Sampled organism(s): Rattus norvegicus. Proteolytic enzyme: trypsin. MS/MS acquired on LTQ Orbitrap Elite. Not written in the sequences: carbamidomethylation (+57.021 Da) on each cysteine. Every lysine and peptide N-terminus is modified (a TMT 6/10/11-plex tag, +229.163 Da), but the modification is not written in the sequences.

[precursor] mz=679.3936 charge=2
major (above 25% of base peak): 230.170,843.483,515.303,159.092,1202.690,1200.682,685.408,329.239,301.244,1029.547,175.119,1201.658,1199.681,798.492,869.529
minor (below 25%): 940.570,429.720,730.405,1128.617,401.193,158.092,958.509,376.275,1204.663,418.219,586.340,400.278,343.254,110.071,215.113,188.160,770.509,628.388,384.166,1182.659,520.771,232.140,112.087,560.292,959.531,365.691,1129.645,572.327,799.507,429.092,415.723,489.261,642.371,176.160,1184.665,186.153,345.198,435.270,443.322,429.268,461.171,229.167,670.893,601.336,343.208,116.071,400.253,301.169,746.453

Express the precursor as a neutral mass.
Taking the proton mass 1.00728 off the m/z and then multiplying by 2 gives 1356.773 Da.

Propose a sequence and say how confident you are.
  VADIGLAAWGR - very high

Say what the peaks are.
- 175.119: y(1)
- 232.140: y(2)
- 418.219: y(3)
- 489.261: y(4)
- 560.292: y(5)
- 730.405: y(7)
- 843.483: y(8)
- 958.509: y(9)
- 1029.547: y(10)
- 329.239: b(1)
- 400.278: b(2)
- 515.303: b(3)
- 628.388: b(4)
- 685.408: b(5)
- 798.492: b(6)
- 869.529: b(7)
- 940.570: b(8)
- 158.092: y(1)-NH3
- 215.113: y(2)-NH3
- 401.193: y(3)-NH3
- 301.244: a(1)
- 112.087: R-NH3 immonium
- 159.092: W immonium
- 230.170: cleaved tag

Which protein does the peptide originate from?
Adenosylhomocysteinase (Ahcy, P10760), residues 9 to 19.

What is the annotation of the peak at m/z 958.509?
m/z 958.509 is identified as y(9), representing the last 9 residues (DIGLAAWGR), charge 1+.

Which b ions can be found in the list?
b1, b2, b3, b4, b5, b6, b7 and b8.